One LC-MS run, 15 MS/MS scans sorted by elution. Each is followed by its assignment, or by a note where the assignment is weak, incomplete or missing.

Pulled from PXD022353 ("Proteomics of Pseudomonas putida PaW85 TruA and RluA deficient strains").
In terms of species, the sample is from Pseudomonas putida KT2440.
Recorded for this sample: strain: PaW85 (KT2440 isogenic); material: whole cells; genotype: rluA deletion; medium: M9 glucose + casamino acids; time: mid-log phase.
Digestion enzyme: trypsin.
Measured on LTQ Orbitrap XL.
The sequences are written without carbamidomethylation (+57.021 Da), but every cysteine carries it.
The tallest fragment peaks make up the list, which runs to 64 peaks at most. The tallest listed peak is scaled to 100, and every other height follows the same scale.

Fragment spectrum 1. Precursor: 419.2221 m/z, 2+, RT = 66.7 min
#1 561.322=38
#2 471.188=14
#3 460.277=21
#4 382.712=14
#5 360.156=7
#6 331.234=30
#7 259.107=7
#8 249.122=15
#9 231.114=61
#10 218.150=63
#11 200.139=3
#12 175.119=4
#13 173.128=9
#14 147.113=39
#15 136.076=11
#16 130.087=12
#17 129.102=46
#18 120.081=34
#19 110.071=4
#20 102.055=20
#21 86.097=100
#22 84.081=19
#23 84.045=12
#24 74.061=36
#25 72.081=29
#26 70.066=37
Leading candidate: EFTEIAK
Confidence: 0.95
Could also be: -
Peak identities:
#1 561.322=38 [y5+]
#2 471.188=14 [none]
#3 460.277=21 [y4+]
#4 382.712=14 [none]
#5 360.156=7 [b3-H2O+]
#6 331.234=30 [y3+]
#7 259.107=7 [b2-H2O+]
#8 249.122=15 [a2+]
#9 231.114=61 [none]
#10 218.150=63 [y2+]
#11 200.139=3 [y2-H2O+]
#12 175.119=4 [none]
#13 173.128=9 [none]
#14 147.113=39 [y1+]
#15 136.076=11 [none]
#16 130.087=12 [y1-NH3+]
#17 129.102=46 [y1-H2O+]
#18 120.081=34 [Imm-F]
#19 110.071=4 [none]
#20 102.055=20 [a1+]
#21 86.097=100 [Imm-L/I]
#22 84.081=19 [Imm-K-NH3]
#23 84.045=12 [Imm-E-H2O]
#24 74.061=36 [Imm-T]
#25 72.081=29 [none]
#26 70.066=37 [none]

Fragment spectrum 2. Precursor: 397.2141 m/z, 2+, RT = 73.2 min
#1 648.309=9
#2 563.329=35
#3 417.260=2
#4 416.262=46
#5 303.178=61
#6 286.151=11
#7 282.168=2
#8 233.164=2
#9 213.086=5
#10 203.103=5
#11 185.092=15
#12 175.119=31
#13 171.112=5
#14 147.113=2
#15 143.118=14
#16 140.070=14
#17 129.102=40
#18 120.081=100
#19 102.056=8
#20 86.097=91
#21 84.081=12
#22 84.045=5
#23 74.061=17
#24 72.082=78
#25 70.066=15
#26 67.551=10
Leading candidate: TELFGAR
Confidence: 0.30
Could also be: another sequence or form - 0.70
Peak identities:
#1 648.309=9 [none]
#2 563.329=35 [y5+]
#3 417.260=2 [none]
#4 416.262=46 [none]
#5 303.178=61 [y3+]
#6 286.151=11 [y3-NH3+]
#7 282.168=2 [y5++]
#8 233.164=2 [none]
#9 213.086=5 [b2-H2O+]
#10 203.103=5 [a2+]
#11 185.092=15 [none]
#12 175.119=31 [y1+]
#13 171.112=5 [none]
#14 147.113=2 [none]
#15 143.118=14 [none]
#16 140.070=14 [none]
#17 129.102=40 [none]
#18 120.081=100 [Imm-F]
#19 102.056=8 [Imm-E]
#20 86.097=91 [Imm-L/I]
#21 84.081=12 [none]
#22 84.045=5 [Imm-E-H2O]
#23 74.061=17 [a1+]
#24 72.082=78 [none]
#25 70.066=15 [none]
#26 67.551=10 [none]

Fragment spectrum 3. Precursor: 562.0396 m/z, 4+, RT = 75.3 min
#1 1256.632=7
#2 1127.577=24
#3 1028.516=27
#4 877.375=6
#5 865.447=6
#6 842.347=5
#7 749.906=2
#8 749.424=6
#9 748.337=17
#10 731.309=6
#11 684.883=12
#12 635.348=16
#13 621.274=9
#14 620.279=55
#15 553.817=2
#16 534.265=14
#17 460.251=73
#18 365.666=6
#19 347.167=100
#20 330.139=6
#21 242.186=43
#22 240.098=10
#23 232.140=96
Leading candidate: no reliable match

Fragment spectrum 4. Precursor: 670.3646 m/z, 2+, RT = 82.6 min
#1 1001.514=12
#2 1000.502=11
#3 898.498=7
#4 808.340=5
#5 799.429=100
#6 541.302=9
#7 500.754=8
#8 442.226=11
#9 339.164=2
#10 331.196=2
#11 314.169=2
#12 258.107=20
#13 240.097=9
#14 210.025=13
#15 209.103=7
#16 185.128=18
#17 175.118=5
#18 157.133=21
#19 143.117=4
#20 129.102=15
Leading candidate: ALEQVPEAVQQK
Confidence: 0.90
Could also be: -
Peak identities:
#1 1001.514=12 [none]
#2 1000.502=11 [none]
#3 898.498=7 [y8+]
#4 808.340=5 [none]
#5 799.429=100 [y7+]
#6 541.302=9 [b5+]
#7 500.754=8 [none]
#8 442.226=11 [b4+]
#9 339.164=2 [none]
#10 331.196=2 [none]
#11 314.169=2 [b3+]
#12 258.107=20 [int(EQ)]
#13 240.097=9 [int(EQ-H2O)]
#14 210.025=13 [none]
#15 209.103=7 [none]
#16 185.128=18 [b2+]
#17 175.118=5 [none]
#18 157.133=21 [a2+]
#19 143.117=4 [none]
#20 129.102=15 [y1-H2O+]

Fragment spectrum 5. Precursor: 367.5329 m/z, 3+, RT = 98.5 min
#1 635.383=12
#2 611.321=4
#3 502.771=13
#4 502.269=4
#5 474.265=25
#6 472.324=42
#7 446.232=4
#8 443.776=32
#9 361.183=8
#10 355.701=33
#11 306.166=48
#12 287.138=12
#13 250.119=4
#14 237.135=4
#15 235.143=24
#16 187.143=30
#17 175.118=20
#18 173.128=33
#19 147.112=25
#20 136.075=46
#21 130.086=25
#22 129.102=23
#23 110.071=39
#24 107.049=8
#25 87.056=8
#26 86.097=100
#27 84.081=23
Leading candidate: NYLVHLADR
Confidence: 0.90
Could also be: -
Peak identities:
#1 635.383=12 [none]
#2 611.321=4 [y5+]
#3 502.771=13 [none]
#4 502.269=4 [none]
#5 474.265=25 [y4+]
#6 472.324=42 [none]
#7 446.232=4 [none]
#8 443.776=32 [none]
#9 361.183=8 [y3+]
#10 355.701=33 [y6++]
#11 306.166=48 [y5++]
#12 287.138=12 [none]
#13 250.119=4 [a2+]
#14 237.135=4 [int(VH)]
#15 235.143=24 [none]
#16 187.143=30 [none]
#17 175.118=20 [y1+]
#18 173.128=33 [none]
#19 147.112=25 [none]
#20 136.075=46 [Imm-Y]
#21 130.086=25 [none]
#22 129.102=23 [none]
#23 110.071=39 [Imm-H]
#24 107.049=8 [none]
#25 87.056=8 [a1+]
#26 86.097=100 [Imm-L/I]
#27 84.081=23 [none]

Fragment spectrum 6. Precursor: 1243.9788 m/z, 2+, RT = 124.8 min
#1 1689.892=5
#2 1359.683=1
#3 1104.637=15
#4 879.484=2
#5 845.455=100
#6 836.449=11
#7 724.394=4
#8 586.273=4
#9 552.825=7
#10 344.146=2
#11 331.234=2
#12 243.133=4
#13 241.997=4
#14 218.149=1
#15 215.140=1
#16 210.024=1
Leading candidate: no reliable match

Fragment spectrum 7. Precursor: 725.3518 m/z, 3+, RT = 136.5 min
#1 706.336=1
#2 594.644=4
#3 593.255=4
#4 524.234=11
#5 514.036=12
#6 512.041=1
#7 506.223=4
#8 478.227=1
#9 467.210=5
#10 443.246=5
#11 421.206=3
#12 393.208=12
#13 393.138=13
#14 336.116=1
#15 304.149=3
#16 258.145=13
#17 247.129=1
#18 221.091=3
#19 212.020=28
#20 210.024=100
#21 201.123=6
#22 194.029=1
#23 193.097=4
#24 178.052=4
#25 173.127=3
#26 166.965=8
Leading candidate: no peptide assigned

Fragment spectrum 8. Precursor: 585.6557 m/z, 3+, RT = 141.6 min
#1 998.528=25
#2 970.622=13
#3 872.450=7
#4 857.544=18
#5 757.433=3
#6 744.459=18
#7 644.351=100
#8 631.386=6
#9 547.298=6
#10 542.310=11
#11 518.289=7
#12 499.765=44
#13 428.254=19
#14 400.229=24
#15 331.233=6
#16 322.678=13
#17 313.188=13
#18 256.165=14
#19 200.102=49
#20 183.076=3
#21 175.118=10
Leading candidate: DRLKAEGIDIPFPQR
Confidence: 0.90
Could also be: -
Peak identities:
#1 998.528=25 [b9+]
#2 970.622=13 [none]
#3 872.450=7 [y7+]
#4 857.544=18 [none]
#5 757.433=3 [y6+]
#6 744.459=18 [none]
#7 644.351=100 [y5+]
#8 631.386=6 [none]
#9 547.298=6 [y4+]
#10 542.310=11 [none]
#11 518.289=7 [none]
#12 499.765=44 [b9++]
#13 428.254=19 [none]
#14 400.229=24 [y3+]
#15 331.233=6 [none]
#16 322.678=13 [y5++]
#17 313.188=13 [none]
#18 256.165=14 [none]
#19 200.102=49 [none]
#20 183.076=3 [none]
#21 175.118=10 [y1+]
Probably mixed in: AQIILLGQSVK (2+), giving b2+ 200.102, b3+ 313.188, y5+ 518.289, y7+ 744.459, y8+ 857.544, y9+ 970.622

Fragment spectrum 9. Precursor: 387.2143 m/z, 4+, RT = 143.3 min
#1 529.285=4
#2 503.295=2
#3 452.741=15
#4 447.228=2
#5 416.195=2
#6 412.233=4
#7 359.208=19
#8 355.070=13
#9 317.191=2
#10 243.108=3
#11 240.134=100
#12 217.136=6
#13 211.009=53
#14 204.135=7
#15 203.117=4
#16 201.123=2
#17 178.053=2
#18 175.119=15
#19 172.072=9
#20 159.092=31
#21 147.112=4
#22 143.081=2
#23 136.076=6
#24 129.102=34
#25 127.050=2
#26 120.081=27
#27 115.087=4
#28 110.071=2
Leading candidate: MLGNLIGNALHHAGK
Confidence: 0.90
Could also be: -
Peak identities:
#1 529.285=4 [b5+]
#2 503.295=2 [none]
#3 452.741=15 [y9++]
#4 447.228=2 [none]
#5 416.195=2 [b4+]
#6 412.233=4 [y4+]
#7 359.208=19 [none]
#8 355.070=13 [none]
#9 317.191=2 [none]
#10 243.108=3 [none]
#11 240.134=100 [none]
#12 217.136=6 [a2+]
#13 211.009=53 [none]
#14 204.135=7 [y2+]
#15 203.117=4 [none]
#16 201.123=2 [none]
#17 178.053=2 [none]
#18 175.119=15 [none]
#19 172.072=9 [none]
#20 159.092=31 [none]
#21 147.112=4 [y1+]
#22 143.081=2 [none]
#23 136.076=6 [none]
#24 129.102=34 [y1-H2O+]
#25 127.050=2 [none]
#26 120.081=27 [none]
#27 115.087=4 [none]
#28 110.071=2 [Imm-H]

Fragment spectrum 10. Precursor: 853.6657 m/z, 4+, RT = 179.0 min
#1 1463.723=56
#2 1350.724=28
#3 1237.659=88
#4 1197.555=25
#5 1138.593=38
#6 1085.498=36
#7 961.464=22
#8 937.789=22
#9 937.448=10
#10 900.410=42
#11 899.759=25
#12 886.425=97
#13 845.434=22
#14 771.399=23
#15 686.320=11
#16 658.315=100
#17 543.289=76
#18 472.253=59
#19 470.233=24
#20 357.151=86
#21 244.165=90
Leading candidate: unassigned

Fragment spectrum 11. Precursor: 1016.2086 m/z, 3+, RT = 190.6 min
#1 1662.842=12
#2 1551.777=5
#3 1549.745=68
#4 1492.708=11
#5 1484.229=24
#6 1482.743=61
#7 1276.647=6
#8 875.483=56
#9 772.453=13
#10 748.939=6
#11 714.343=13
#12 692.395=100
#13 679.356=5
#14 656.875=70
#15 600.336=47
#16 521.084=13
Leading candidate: none found

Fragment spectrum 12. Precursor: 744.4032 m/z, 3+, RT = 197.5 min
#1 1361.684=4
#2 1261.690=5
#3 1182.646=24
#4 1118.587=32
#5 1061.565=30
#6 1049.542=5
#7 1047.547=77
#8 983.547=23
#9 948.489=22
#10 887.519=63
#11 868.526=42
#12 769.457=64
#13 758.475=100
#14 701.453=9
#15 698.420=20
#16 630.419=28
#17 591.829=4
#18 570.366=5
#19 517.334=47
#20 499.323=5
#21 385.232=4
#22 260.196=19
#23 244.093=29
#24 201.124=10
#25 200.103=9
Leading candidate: none found

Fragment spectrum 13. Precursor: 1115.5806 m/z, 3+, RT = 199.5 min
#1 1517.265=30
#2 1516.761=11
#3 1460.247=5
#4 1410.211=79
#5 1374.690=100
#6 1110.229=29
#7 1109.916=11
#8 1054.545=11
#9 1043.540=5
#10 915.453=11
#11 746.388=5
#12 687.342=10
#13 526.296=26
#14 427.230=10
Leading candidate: ALQNVAPSQLADRNLFDFTSLKIDENATPR
Confidence: 0.90
Could also be: -
Peak identities:
#1 1517.265=30 [y27++ iso1]
#2 1516.761=11 [y27++]
#3 1460.247=5 [none]
#4 1410.211=79 [y25++]
#5 1374.690=100 [y24++]
#6 1110.229=29 [none]
#7 1109.916=11 [none]
#8 1054.545=11 [none]
#9 1043.540=5 [y9+]
#10 915.453=11 [y8+]
#11 746.388=5 [y13++]
#12 687.342=10 [y6+]
#13 526.296=26 [b5+]
#14 427.230=10 [b4+]

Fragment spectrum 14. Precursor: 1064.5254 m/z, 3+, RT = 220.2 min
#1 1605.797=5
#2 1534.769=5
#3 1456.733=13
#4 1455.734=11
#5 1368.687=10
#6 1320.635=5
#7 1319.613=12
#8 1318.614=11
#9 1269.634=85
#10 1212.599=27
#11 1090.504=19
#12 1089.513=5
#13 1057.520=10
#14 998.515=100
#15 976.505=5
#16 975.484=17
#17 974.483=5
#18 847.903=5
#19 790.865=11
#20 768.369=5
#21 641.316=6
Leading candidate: FVTLTNSYHGETIAAMSVGDVPLFTETYK
Confidence: 0.90
Could also be: -
Peak identities:
#1 1605.797=5 [b15+]
#2 1534.769=5 [b14+]
#3 1456.733=13 [y13+ iso1]
#4 1455.734=11 [y13+]
#5 1368.687=10 [y12+]
#6 1320.635=5 [none]
#7 1319.613=12 [none]
#8 1318.614=11 [none]
#9 1269.634=85 [y11+]
#10 1212.599=27 [y10+]
#11 1090.504=19 [none]
#12 1089.513=5 [none]
#13 1057.520=10 [none]
#14 998.515=100 [y8+]
#15 976.505=5 [none]
#16 975.484=17 [none]
#17 974.483=5 [none]
#18 847.903=5 [none]
#19 790.865=11 [none]
#20 768.369=5 [none]
#21 641.316=6 [y5+]

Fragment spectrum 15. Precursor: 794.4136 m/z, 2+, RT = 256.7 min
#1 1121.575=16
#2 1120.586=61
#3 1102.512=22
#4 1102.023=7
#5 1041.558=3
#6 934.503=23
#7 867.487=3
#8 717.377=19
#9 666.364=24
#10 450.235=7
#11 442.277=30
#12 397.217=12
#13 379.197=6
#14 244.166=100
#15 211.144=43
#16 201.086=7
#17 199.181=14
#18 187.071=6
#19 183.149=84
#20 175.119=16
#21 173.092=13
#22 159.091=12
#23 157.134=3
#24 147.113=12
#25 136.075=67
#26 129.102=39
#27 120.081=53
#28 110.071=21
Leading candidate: EGAPIWFDMLAIPK
Confidence: 0.85
Could also be: another sequence or form - 0.15
Peak identities:
#1 1121.575=16 [none]
#2 1120.586=61 [y9+]
#3 1102.512=22 [none]
#4 1102.023=7 [none]
#5 1041.558=3 [none]
#6 934.503=23 [y8+]
#7 867.487=3 [none]
#8 717.377=19 [none]
#9 666.364=24 [none]
#10 450.235=7 [b5-H2O+]
#11 442.277=30 [none]
#12 397.217=12 [none]
#13 379.197=6 [none]
#14 244.166=100 [y2+]
#15 211.144=43 [none]
#16 201.086=7 [none]
#17 199.181=14 [none]
#18 187.071=6 [b2+]
#19 183.149=84 [none]
#20 175.119=16 [none]
#21 173.092=13 [none]
#22 159.091=12 [Imm-W]
#23 157.134=3 [none]
#24 147.113=12 [y1+]
#25 136.075=67 [none]
#26 129.102=39 [y1-H2O+]
#27 120.081=53 [Imm-F]
#28 110.071=21 [none]